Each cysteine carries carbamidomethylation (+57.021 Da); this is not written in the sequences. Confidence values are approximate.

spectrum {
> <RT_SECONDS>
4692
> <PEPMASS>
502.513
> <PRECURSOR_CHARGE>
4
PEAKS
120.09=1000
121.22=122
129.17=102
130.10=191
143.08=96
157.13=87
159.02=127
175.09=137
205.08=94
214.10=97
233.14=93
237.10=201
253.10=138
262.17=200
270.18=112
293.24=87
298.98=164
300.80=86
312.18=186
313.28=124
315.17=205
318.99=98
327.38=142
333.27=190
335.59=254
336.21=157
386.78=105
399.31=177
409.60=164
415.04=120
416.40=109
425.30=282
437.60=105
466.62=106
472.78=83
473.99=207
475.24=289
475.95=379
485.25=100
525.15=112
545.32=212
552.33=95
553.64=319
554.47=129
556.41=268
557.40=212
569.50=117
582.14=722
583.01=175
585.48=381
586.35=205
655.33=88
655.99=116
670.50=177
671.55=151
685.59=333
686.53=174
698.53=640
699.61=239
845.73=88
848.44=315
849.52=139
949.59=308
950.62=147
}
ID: LREWLFGGVTYEMLHR (confidence 99%)
Chemical formula: C93H139N25O23S
Theoretical neutral mass: 2006.0196 Da
Share of listed intensity explained: 51%
Bond coverage: 14 of 15
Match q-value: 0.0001
Order not shown by the fragments: L1-R2
Marked peaks: 120.09 imm F | 159.02 imm W | 175.09 y1 | 270.18 b2 | 293.24 b4²⁺ | 312.18 y2 | 399.31 b3 | 425.30 y3 | 525.15 y8²⁺ | 553.64 y9²⁺ | 556.41 y4 | 582.14 y10²⁺ | 585.48 b4 | 655.33 y11²⁺ | 685.59 y5 | 686.53 y5 13C | 698.53 b5 | 699.61 b5 13C | 845.73 b6 | 848.44 y6 | 849.52 y6 13C | 949.59 y7 | 950.62 y7 13C

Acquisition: Taxon: Methylorubrum extorquens PA1. Sample details: strain: PA1; material: bacterial cells. Cleavage enzyme: trypsin. The fragmentation method was HCD, and the measurements were made on Orbitrap Fusion. Low-resolution MS/MS; allow 0.5 m/z on fragment masses.